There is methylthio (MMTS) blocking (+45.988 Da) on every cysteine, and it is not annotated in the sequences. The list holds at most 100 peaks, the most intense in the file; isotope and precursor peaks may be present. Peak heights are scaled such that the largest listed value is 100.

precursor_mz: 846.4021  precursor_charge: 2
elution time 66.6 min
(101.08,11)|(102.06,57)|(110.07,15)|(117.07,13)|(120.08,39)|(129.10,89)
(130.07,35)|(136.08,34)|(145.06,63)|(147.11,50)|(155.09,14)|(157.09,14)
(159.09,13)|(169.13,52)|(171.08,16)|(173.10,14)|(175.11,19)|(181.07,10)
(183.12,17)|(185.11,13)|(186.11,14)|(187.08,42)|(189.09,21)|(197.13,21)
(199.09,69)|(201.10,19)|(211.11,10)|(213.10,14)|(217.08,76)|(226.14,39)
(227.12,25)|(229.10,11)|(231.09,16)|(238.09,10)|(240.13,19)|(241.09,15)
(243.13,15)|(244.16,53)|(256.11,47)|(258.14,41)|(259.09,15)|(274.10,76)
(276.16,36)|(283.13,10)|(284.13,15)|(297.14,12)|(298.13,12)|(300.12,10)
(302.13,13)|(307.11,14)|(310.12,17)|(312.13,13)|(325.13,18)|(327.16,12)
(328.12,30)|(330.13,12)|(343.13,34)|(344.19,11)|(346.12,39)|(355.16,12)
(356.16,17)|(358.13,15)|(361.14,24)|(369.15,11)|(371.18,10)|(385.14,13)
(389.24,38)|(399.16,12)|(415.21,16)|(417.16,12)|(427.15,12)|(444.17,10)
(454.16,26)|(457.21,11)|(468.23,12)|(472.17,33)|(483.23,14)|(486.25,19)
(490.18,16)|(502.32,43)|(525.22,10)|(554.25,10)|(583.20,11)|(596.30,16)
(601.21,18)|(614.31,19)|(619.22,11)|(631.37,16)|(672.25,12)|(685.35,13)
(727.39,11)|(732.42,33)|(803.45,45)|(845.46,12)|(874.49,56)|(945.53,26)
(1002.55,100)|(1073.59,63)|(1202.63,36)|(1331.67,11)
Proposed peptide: SGESEEAGAAATELIEK
Match confidence: confident, 99%
Modified residues: none; Elemental formula: C69H114N18O31; Bond coverage: 13 of 16; Precursor neutral mass: 1690.790 Da
Ions assigned:
1002.55 y10+
274.10 b3+
145.06 b2+
1073.59 y11+
102.06 imm(E)
874.49 y8+
803.45 y7+
502.32 y4+
346.12 internal-ESE
389.24 y3+
276.16 y2+
1202.63 y12+
732.42 y6+
472.17 b5-H2O+
945.53 y9+
361.14 b4+
601.21 b6-H2O+
490.18 b5+
117.07 a2+
302.13 internal-ATE
417.16 internal-SEEA
672.25 b7-H2O+
619.22 b6+
1331.67 y13+

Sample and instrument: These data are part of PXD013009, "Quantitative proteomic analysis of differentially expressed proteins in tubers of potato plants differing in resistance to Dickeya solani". The sample was taken from Solanum tuberosum. The sample: material: tuber tissue. The proteins underwent trypsin digestion. Data acquired on Q Exactive.